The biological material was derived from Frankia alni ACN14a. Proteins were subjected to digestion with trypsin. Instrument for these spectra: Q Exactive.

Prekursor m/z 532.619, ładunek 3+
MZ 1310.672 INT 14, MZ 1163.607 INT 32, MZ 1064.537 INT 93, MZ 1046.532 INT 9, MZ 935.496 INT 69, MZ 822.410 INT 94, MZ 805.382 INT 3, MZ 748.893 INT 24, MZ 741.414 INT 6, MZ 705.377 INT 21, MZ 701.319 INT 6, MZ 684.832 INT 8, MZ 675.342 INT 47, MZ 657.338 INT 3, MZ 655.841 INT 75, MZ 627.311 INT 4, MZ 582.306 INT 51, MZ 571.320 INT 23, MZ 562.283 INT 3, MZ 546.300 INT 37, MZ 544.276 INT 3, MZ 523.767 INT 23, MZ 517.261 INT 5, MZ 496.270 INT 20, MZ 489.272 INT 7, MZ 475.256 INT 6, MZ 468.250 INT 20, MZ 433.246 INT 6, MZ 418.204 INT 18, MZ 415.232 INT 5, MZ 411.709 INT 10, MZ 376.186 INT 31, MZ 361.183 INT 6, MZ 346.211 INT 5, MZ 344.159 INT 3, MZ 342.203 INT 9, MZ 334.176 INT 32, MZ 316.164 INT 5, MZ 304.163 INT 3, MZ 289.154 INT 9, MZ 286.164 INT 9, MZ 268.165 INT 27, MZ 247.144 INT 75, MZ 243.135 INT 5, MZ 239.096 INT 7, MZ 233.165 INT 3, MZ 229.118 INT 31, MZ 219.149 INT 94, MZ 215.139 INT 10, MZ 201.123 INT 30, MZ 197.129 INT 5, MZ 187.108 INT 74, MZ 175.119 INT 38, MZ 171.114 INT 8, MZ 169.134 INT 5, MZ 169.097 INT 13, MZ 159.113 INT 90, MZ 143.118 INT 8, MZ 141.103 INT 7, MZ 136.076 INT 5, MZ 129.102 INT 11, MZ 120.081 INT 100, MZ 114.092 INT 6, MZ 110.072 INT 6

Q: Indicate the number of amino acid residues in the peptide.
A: A total of 13 residues.

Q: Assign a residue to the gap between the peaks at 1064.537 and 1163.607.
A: It works out to 99.070, which fits valine (V) (residue mass 99.068).

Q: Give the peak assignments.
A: 175.119 [y1 +R], 304.163 [y2 +E], 418.204 [y3 +N], 546.300 [y4 +K], 675.342 [y5 +E], 822.410 [y6 +F], 411.709 [y6^2], 935.496 [y7 +L], 468.250 [y7^2], 1064.537 [y8 +E], 1163.607 [y9 +V], 582.306 [y9^2], 1310.672 [y10 +F], 655.841 [y10^2], 705.377 [y11^2 +V], 748.893 [y12^2 +S], 187.108 [b2 +VS], 433.246 [b4 +VF], 657.338 [y5-H2O], 805.382 [y6-NH3], 1046.532 [y8-H2O], 523.767 [y8-H2O^2], 169.097 [b2-H2O], 268.165 [b3-H2O], 415.232 [b4-H2O], 159.113 [a2], 201.123 [internal-VE-CO], 215.139 [internal-EL-CO], 219.149 [internal-VF-CO], 229.118 [internal-VE], 243.135 [internal-EL], 247.144 [internal-VF], 316.164 [internal-SVF-H2O], 334.176 [internal-SVF], 342.203 [internal-VEL], 346.211 [internal-VFV], 376.186 [internal-FVE], 475.256 [internal-VFVE], 489.272 [internal-FVEL], 120.081 [Imm-F]

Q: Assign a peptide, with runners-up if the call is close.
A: VSVFVELFEKNER, 99%

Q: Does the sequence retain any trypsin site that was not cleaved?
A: The enzyme failed to cut after K10, giving a count of 1.

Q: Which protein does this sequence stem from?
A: Two-component regulator (FRAAL6413, Q0RBZ4), residues 136 to 148.

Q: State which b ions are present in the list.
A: b2 and b4.